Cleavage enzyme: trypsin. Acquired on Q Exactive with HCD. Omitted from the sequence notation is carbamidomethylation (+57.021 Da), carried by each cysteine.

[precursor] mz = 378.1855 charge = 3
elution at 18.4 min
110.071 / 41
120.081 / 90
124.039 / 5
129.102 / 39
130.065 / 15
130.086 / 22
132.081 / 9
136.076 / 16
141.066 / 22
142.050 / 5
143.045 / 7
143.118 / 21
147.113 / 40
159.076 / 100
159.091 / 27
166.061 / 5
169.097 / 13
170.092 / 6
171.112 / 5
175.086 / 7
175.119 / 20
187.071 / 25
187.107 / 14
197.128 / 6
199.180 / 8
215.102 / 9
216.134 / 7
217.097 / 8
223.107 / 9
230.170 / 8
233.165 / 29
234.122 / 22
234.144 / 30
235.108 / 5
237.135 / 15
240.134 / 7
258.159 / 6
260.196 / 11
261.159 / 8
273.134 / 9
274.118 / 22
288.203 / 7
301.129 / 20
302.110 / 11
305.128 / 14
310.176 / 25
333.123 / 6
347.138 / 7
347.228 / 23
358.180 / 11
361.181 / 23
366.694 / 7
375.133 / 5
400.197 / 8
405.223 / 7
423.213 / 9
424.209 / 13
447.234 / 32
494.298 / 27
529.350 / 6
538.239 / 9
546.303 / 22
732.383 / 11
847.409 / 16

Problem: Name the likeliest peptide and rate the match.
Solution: DAVDWVHYK, 0.99

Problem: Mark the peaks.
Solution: imm H = 110.07 | y1-H2O = 129.10 | y1-NH3 = 130.09 | imm Y = 136.08 | y1 = 147.11 | a2 = 159.08 | imm W = 159.09 | b2 = 187.07 | y2 = 310.18 | y5-NH3++ = 358.18 | y5++ = 366.69 | int(VHY) = 400.20 | int(WVH) = 423.21 | y6++ = 424.21 | y3 = 447.23 | int(DWVH) = 538.24 | y4 = 546.30 | y5 = 732.38 | y6 = 847.41

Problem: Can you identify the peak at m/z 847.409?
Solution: That's y6 at m/z 847.409, in other words the last 6 residues (DWVHYK), charge 1+.

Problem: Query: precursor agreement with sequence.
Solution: The calculated m/z comes out at 378.1856, for an error of -0.2 ppm.

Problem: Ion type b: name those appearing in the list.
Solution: b2.

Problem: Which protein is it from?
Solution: Cytosolic purine 5'-nucleotidase (NT5C2, P49902), residues 203 to 211.